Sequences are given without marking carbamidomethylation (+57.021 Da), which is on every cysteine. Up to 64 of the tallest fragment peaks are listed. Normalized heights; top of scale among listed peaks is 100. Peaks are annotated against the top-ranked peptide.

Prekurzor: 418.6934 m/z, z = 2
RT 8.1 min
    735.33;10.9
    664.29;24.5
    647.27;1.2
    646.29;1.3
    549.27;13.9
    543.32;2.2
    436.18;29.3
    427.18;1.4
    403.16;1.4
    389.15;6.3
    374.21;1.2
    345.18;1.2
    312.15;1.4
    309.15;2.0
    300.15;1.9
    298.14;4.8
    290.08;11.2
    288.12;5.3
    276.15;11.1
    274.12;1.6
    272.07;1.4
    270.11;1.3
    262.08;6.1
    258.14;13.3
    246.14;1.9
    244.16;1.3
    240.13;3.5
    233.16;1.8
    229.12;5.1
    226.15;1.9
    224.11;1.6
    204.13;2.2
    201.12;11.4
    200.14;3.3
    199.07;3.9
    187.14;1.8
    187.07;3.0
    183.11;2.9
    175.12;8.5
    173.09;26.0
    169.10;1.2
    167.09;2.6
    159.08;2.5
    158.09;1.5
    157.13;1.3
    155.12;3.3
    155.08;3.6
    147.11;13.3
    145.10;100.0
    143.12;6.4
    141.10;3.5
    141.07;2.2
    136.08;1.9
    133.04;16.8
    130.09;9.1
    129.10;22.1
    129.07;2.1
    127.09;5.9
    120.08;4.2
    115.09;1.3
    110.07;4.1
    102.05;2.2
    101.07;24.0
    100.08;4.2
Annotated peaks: 102.05 imm. E | 129.10 y1-18 | 130.09 y1-17 | 133.04 imm. C(cam) | 145.10 a2 | 147.11 y1 | 155.08 b2-18 | 159.08 internal AD-28 | 173.09 b2 | 187.07 internal AD | 201.12 internal DI-28 | 229.12 internal DI | 258.14 y2-18 | 262.08 internal CE-28 | 270.11 b3-18 | 272.07 internal CE-18 | 274.12 internal IC | 276.15 y2 | 288.12 b3 | 290.08 internal CE | 300.15 internal ADI | 389.15 internal DIC | 403.16 internal ICE | 436.18 y3 | 549.27 y4 | 646.29 y5-18 | 647.27 y5-17 | 664.29 y5 | 735.33 y6
Top candidate: TADICEK - 99%
PTMs: only the fixed ones; Formula: C33H57N9O14S; Calculated monoisotopic mass: 835.3746 Da; Matched intensity: 75%; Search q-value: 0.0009; Neutral mass: 835.372 Da

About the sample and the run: Proteolytic enzyme: trypsin. Instrument = Q Exactive HF; fragmentation = HCD.